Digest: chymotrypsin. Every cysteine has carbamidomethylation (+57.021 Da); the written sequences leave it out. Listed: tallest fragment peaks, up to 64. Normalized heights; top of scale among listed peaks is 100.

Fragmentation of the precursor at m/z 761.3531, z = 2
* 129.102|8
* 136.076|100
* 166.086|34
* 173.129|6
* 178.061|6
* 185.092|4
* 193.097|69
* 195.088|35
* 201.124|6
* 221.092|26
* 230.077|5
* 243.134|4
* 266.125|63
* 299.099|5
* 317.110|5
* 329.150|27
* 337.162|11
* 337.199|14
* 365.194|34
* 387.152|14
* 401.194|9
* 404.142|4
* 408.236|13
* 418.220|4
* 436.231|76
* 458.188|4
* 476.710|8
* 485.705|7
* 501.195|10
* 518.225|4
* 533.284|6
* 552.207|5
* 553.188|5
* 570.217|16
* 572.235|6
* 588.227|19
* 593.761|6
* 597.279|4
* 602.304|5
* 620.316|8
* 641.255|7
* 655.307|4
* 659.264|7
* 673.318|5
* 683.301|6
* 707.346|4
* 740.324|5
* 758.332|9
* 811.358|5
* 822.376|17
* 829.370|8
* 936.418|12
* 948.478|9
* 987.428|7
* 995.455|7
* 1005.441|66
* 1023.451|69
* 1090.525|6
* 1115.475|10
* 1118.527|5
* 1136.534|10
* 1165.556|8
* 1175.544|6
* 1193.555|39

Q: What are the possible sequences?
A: GHAVAPSSDNSIGYF
Estimated confidence: high, 99%

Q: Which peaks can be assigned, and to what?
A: 136.076 = immonium Y; 166.086 = y1; 173.129 = SI-CO internal; 185.092 = PS internal; 193.097 = GY-CO internal; 195.088 = b2; 201.124 = SI internal; 221.092 = GY internal; 230.077 = DN internal; 266.125 = b3; 299.099 = SDN-H2O internal; 317.110 = SDN internal; 329.150 = y2; 337.199 = a4; 365.194 = b4; 387.152 = PSSD internal; 404.142 = SSDN internal; 408.236 = a5; 418.220 = b5-H2O; 436.231 = b5; 501.195 = PSSDN internal; 533.284 = b6; 588.227 = PSSDNS internal; 597.279 = b13^2; 602.304 = b7-H2O; 620.316 = b7; 683.301 = y6-NH3; 707.346 = b8; 822.376 = b9; 936.418 = b10; 995.455 = a11; 1005.441 = b11-H2O; 1023.451 = b11; 1118.527 = b12-H2O; 1136.534 = b12; 1165.556 = a13; 1175.544 = b13-H2O; 1193.555 = b13

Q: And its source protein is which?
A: ATP synthase F(0) complex subunit B1, mitochondrial (asb-1, Q20053), residues 25 to 39.